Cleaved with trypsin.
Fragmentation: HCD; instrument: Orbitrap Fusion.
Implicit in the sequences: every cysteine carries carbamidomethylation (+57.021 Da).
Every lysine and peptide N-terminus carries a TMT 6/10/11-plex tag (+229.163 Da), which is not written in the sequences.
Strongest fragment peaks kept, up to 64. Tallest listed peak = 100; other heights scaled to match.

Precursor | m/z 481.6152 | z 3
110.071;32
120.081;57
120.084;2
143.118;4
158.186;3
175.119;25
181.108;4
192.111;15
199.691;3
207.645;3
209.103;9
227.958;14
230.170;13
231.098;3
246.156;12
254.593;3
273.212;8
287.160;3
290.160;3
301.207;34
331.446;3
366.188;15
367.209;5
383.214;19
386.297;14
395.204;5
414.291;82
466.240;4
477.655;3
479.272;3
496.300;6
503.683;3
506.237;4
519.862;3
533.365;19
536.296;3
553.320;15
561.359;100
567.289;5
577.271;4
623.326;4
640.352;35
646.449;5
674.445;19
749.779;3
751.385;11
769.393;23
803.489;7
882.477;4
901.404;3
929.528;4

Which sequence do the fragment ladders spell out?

Precursor neutral mass is 1441.824 Da (m/z 481.6152, charge state 3+).

Here is the y series, read from the C-terminus and starting from water plus a proton (19.018):
y1 175.119: +156.101 = R
y2 246.156: +71.037 = A
y3 383.214: +137.058 = H
y4 496.300: +113.086 = L/I
y5 553.320: +57.020 = G
y6 640.352: +87.032 = S
y7 769.393: +129.041 = E
y8 882.477: +113.084 = L/I
The last y ion falls 560.35 short of MH+, which corresponds to a stretch that the mass alone does not identify

b series from the N-terminal end, starting value H+ (1.007):
b1 301.207: +300.200 = A with the terminal +229.16
b2 414.291: +113.084 = L/I
b3 561.359: +147.068 = F
b4 674.445: +113.086 = L/I
b5 803.489: +129.044 = E

Answer: the peptide is AIFIESGIHAR, with calculated mass 1441.824 Da. Telling L from I takes more than these masses.

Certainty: almost certain
Peak labels: imm. H = 110.071 | imm. F = 120.081 | y1 = 175.119 | int. HA-CO = 181.108 | y3++ = 192.111 | int. HA = 209.103 | tag ion = 230.170 | y2 = 246.156 | a1 = 273.212 | b1 = 301.207 | y3-NH3 = 366.188 | y3 = 383.214 | a2 = 386.297 | int. SGIH = 395.204 | b2 = 414.291 | y4-NH3 = 479.272 | y4 = 496.300 | a3 = 533.365 | y5-NH3 = 536.296 | y5 = 553.320 | b3 = 561.359 | y6-NH3 = 623.326 | y6 = 640.352 | a4 = 646.449 | b4 = 674.445 | y7-H2O = 751.385 | y7 = 769.393 | b5 = 803.489 | y8 = 882.477 | b7-H2O = 929.528